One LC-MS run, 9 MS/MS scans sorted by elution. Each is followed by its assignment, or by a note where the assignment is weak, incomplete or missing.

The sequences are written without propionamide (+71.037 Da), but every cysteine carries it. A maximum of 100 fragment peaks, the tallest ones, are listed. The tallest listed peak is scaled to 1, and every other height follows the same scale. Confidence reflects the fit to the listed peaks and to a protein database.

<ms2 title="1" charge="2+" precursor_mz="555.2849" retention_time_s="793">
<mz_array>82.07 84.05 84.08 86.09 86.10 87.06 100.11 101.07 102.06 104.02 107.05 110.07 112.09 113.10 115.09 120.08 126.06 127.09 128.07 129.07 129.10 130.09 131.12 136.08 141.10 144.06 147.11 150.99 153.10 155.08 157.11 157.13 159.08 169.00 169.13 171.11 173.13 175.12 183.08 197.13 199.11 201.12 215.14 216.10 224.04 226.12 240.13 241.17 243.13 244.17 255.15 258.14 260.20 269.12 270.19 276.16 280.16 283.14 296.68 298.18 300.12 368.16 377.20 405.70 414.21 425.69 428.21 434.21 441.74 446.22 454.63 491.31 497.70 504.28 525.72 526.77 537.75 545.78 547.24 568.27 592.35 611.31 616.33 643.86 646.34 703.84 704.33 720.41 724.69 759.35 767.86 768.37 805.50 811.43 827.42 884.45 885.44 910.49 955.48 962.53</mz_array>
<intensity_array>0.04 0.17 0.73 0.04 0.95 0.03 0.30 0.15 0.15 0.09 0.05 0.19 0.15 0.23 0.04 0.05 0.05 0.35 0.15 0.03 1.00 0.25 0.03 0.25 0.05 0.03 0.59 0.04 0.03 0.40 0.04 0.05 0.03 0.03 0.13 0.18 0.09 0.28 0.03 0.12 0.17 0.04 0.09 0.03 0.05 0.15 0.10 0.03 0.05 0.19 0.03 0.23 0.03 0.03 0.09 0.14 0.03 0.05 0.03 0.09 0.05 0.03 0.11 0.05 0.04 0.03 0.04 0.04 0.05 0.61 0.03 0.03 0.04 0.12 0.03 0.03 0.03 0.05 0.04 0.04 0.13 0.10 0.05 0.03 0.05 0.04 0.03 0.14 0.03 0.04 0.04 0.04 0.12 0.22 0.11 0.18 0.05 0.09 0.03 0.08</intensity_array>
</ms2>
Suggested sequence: not identified

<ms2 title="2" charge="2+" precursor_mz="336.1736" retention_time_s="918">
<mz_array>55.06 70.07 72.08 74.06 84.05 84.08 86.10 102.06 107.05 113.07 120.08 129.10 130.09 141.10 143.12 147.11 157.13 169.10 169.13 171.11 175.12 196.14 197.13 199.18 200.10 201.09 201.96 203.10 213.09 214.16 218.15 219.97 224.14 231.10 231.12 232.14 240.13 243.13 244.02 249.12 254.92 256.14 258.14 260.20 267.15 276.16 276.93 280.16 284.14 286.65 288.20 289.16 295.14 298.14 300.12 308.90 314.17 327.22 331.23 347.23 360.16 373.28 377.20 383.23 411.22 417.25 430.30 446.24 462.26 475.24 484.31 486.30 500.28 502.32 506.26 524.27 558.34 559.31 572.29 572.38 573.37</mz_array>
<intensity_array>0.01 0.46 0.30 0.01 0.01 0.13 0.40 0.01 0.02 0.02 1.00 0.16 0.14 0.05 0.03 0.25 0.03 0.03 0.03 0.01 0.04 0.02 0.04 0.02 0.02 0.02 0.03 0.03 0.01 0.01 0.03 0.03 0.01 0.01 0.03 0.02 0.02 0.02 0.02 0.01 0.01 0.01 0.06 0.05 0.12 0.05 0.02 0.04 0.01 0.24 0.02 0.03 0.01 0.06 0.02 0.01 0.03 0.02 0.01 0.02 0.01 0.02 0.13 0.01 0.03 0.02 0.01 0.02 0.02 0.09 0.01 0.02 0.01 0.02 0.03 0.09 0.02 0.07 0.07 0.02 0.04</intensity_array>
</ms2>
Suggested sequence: no reliable match

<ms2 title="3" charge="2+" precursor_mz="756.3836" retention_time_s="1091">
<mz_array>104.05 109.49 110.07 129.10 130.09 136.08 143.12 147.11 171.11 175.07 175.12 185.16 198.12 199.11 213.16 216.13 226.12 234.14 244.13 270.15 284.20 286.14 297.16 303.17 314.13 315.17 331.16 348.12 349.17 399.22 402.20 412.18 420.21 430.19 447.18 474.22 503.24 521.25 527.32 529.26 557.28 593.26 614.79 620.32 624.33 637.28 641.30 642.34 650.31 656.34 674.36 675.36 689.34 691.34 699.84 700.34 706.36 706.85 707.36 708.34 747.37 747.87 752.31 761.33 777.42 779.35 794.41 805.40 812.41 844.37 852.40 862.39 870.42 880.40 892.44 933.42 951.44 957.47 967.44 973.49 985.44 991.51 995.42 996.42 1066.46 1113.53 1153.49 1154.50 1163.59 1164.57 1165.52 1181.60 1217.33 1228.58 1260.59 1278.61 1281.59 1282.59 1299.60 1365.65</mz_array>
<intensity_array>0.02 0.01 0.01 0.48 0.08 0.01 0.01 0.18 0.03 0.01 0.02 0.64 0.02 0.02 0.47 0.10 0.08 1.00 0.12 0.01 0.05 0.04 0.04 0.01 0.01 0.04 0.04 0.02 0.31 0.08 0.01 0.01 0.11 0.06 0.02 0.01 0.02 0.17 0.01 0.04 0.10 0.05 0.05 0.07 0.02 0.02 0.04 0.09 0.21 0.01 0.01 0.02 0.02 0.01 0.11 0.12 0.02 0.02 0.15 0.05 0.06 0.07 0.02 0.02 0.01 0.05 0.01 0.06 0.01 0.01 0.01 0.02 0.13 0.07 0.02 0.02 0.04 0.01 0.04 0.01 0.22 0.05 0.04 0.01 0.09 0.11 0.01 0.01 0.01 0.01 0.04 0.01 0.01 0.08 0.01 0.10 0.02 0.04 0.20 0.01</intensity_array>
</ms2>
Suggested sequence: no peptide assigned

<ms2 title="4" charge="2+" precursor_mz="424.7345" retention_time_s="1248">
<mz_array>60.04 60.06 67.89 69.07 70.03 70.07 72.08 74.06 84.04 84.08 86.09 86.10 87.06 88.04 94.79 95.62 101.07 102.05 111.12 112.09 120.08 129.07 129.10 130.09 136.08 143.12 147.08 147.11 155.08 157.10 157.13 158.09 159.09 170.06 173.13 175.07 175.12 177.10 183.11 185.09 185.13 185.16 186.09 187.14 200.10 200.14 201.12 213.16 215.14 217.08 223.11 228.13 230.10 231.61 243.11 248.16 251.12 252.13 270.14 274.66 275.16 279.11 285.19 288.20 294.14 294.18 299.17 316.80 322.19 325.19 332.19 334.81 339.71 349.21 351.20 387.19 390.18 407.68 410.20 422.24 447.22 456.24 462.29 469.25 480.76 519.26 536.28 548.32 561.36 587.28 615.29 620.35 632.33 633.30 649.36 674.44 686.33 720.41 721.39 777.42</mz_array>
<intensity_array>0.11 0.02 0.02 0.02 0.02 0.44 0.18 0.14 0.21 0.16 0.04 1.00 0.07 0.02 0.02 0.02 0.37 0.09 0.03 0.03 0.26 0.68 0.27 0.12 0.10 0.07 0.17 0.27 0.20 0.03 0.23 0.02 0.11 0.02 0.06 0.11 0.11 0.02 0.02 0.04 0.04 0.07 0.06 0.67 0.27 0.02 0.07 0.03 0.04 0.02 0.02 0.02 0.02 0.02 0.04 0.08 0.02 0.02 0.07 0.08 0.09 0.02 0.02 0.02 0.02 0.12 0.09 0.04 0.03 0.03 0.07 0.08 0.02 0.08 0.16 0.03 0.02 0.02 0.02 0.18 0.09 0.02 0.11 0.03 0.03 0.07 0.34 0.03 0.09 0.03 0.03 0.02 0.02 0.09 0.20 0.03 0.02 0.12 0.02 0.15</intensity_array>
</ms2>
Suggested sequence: QALPTYR (prob. 40%)
Peak identities: {"y1": 175.12, "y4": 536.28, "y5": 649.36, "y5(2+)": 325.19, "y6": 720.41, "b2": 200.10, "y1-17": 158.09, "y4-17": 519.26, "a1": 101.07, "a3": 285.19, "immonium P": 70.07, "immonium T": 74.06, "immonium Q-17": 84.04, "immonium L/I": 86.10, "immonium R-17": 112.09, "immonium Y": 136.08}
Probable co-eluting peptide: SSLVITTK, 2+, precursor 424.76. Ions: y1 147.11, b2 175.07, y2 248.16, y3 349.21, y4 462.29, y5 561.36, y6 674.44

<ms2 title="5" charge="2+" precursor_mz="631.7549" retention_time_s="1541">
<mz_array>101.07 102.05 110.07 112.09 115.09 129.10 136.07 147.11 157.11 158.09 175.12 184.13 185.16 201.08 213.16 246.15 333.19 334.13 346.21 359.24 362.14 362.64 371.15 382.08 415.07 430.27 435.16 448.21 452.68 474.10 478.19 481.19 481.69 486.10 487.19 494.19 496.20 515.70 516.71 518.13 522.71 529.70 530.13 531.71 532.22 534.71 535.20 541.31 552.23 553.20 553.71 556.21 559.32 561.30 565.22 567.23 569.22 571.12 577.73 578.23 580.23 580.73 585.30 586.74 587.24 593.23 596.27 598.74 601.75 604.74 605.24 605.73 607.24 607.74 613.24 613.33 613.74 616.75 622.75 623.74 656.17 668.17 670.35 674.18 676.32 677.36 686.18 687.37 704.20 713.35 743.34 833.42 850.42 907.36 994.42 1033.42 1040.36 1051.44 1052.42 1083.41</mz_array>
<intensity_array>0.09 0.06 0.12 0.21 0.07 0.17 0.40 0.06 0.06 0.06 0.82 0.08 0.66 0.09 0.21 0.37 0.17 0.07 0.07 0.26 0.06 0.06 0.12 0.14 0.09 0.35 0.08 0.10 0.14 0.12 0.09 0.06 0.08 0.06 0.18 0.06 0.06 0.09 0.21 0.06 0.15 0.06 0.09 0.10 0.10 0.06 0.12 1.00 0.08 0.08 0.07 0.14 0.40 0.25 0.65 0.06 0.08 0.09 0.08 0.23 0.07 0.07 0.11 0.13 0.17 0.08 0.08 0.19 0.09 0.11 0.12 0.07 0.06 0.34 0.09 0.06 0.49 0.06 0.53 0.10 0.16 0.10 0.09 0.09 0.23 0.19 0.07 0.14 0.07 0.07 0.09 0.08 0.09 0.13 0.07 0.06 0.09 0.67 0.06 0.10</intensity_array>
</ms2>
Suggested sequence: no peptide assigned

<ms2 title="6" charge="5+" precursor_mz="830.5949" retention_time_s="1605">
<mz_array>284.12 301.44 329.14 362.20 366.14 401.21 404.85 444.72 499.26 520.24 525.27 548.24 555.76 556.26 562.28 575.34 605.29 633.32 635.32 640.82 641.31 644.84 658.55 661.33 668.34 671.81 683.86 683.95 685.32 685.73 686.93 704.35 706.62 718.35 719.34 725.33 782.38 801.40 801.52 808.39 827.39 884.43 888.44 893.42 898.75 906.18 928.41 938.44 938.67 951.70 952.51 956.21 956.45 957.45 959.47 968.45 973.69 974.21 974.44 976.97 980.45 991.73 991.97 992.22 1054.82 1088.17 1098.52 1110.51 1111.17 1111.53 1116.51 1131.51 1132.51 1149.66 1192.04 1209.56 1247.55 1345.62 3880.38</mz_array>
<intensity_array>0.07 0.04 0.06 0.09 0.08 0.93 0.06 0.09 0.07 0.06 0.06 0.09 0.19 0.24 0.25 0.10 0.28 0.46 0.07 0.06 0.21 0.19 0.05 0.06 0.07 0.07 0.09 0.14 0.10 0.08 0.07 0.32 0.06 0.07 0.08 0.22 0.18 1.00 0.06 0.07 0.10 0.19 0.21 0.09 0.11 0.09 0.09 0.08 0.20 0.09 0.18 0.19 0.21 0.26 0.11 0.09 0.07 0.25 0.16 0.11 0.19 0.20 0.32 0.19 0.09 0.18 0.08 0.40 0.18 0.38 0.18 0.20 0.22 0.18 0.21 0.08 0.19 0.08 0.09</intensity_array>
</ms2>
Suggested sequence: none found

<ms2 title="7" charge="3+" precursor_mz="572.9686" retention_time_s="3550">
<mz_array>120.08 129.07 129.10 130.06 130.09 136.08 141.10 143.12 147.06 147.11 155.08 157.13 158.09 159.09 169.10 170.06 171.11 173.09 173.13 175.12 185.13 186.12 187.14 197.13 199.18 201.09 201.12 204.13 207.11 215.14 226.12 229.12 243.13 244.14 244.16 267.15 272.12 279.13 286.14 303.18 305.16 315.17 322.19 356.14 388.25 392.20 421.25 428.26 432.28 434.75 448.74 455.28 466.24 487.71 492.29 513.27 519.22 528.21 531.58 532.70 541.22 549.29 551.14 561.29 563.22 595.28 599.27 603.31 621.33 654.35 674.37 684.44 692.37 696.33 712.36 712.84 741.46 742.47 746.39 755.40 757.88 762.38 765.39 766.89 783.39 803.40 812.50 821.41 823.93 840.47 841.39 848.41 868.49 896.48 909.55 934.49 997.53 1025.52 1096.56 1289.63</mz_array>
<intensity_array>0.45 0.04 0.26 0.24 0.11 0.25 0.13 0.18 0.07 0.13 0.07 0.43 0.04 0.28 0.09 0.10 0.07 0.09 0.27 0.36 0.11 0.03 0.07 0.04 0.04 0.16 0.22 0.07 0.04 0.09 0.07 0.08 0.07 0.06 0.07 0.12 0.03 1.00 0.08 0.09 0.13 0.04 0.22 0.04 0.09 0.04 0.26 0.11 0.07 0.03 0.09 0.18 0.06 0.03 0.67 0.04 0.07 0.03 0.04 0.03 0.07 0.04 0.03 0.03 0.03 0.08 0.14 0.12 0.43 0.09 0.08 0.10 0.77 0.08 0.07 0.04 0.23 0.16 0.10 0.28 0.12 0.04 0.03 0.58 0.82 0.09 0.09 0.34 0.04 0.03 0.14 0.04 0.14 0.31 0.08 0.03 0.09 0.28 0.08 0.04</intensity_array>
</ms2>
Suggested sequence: none found

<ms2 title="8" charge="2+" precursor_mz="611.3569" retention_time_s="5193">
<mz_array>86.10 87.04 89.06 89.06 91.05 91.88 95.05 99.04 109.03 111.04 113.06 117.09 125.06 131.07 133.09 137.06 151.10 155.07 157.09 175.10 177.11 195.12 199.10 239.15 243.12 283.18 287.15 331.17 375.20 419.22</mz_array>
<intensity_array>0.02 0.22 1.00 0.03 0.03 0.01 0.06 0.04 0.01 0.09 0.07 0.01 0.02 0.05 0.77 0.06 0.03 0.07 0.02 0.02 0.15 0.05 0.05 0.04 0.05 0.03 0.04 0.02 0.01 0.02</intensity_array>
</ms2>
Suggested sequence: no reliable match

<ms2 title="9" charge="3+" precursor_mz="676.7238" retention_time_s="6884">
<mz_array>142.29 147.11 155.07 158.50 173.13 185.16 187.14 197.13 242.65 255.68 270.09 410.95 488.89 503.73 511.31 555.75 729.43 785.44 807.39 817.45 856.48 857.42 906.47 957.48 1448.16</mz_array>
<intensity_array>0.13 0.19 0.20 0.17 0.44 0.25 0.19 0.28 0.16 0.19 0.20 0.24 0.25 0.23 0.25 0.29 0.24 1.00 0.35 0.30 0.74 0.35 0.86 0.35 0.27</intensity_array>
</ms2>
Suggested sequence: not identified

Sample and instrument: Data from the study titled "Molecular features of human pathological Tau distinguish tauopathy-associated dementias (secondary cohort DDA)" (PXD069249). Source species: Homo sapiens. Protease for the digest: trypsin. Which instrument and fragmentation? Q Exactive HF and HCD.